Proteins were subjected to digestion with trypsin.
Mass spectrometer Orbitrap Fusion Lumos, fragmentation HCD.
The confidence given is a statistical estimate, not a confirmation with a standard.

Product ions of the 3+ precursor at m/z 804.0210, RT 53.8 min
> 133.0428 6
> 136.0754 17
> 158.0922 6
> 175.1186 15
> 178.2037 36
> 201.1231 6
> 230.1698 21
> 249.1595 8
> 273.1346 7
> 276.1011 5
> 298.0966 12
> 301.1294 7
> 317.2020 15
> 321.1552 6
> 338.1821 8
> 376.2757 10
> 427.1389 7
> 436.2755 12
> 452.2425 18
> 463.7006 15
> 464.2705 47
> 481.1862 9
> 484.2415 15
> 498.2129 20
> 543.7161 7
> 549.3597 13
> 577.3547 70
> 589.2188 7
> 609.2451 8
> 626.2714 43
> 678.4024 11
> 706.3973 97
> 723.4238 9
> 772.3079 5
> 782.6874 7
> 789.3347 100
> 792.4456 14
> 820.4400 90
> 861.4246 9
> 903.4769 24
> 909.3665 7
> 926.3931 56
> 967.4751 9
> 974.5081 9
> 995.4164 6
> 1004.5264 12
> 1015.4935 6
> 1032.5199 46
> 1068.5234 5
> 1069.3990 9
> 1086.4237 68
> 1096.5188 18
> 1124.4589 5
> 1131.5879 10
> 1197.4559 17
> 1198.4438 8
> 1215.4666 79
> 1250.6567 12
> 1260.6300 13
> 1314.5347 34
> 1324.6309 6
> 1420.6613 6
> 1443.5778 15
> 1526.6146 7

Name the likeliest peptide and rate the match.
(tmt)-SFLENM(ox)EVEC(cam)HYQC(cam)YR
Confidence: secure, 99%

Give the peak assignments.
133.0428 imm. C(cam); 136.0754 imm. Y; 158.0922 y1-NH3; 175.1186 y1; 230.1698 intact tag; 273.1346 int(HY-CO); 298.0966 int(C(cam)H); 301.1294 int(HY); 317.2020 b1; 321.1552 y2-NH3; 338.1821 y2; 427.1389 int(EC(cam)H); 436.2755 a2; 463.7006 y6 2+; 464.2705 b2; 481.1862 y3-NH3; 498.2129 y3; 543.7161 y7 2+; 549.3597 a3; 577.3547 b3; 589.2188 int(C(cam)HYQ); 609.2451 y4-NH3; 626.2714 y4; 678.4024 a4; 706.3973 b4; 772.3079 y5-NH3; 782.6874 precursor-CH4SO 3+; 789.3347 y5; 792.4456 a5; 820.4400 b5; 903.4769 b6-CH4SO; 909.3665 y6-NH3; 926.3931 y6; 967.4751 b6; 1032.5199 b7-CH4SO; 1068.5234 a7; 1069.3990 y7-NH3; 1086.4237 y7; 1096.5188 b7; 1131.5879 b8-CH4SO; 1197.4559 y8-H2O; 1198.4438 y8-NH3; 1215.4666 y8; 1260.6300 b9-CH4SO; 1314.5347 y9; 1324.6309 b9; 1420.6613 b10-CH4SO; 1443.5778 y10; 1526.6146 y11-CH4SO

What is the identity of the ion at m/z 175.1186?
You are looking at y1 at m/z 175.1186, which corresponds to the last residue (R), charge 1+.

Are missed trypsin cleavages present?
Count: 0.